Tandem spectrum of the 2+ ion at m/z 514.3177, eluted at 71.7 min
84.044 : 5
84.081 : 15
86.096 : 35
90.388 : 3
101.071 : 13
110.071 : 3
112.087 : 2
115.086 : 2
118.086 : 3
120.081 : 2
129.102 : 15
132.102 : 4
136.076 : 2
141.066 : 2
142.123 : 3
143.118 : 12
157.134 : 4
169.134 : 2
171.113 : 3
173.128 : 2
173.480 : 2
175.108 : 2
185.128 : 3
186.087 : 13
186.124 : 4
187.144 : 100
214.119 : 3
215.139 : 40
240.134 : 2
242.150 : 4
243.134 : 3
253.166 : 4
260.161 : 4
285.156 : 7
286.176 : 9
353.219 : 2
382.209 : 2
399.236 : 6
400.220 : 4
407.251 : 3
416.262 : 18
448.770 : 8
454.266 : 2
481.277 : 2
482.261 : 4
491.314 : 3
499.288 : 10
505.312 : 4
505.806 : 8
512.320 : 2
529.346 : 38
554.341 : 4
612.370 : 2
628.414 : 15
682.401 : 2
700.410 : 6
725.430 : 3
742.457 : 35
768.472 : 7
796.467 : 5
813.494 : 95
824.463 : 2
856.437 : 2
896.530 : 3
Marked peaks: 84.044 imm(Q-17), 86.096 imm(L/I), 101.071 imm(Q), 112.087 imm(R-17), 132.102 y_1, 157.134 int(LA-28), 185.128 int(LA), 186.087 int(AN), 186.124 int(NV-28), 187.144 a_2, 214.119 int(NV), 215.139 b_2, 242.150 y_2-18, 243.134 y_2-17, 260.161 y_2, 285.156 int(ANV), 286.176 b_3, 382.209 b_4-18, 399.236 y_3-17, 400.220 b_4, 407.251 y_7(2+), 416.262 y_3, 448.770 b_8(2+), 481.277 b_5-18, 482.261 b_5-17, 499.288 b_5, 505.312 precursor-18(2+), 505.806 precursor-17(2+), 512.320 y_4-17, 529.346 y_4, 612.370 b_6, 628.414 y_5, 725.430 y_6-17, 742.457 y_6, 768.472 b_7, 796.467 y_7-17, 813.494 y_7, 896.530 b_8
First choice: TLANVIRQL
Assignment confidence: 0.99
Modifications: none
Molecular formula: C45H82N14O13
Calculated mass: 1026.6186 Da
Mass error: +2.2 ppm
Intensity explained: 84%
Bond coverage: 7 of 8
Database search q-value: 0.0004
Source protein: Actin-binding protein WASF2 (WASF2, Q9Y6W5)
Protein positions: 32-40
Organism: Homo sapiens
Measured neutral mass: 1026.621 Da
Order taken from the database: T1-L2

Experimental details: Organism of origin: Homo sapiens. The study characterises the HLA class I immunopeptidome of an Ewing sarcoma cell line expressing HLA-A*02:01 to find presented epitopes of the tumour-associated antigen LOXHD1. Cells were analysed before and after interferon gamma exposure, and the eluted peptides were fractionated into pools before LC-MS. Sample details: run type: fraction series; strain: SK-N-MC expressing HLA-A*02:01; material: cells; health: Ewing sarcoma; treatment: interferon gamma; dose: 100 IU/mL; time: 24 h; extract: HLA class I peptides (bb7.2 immunoprecipitation); fraction: 8. Enzyme: none (no digestion step). Instrument: Orbitrap Fusion (fragmentation by HCD).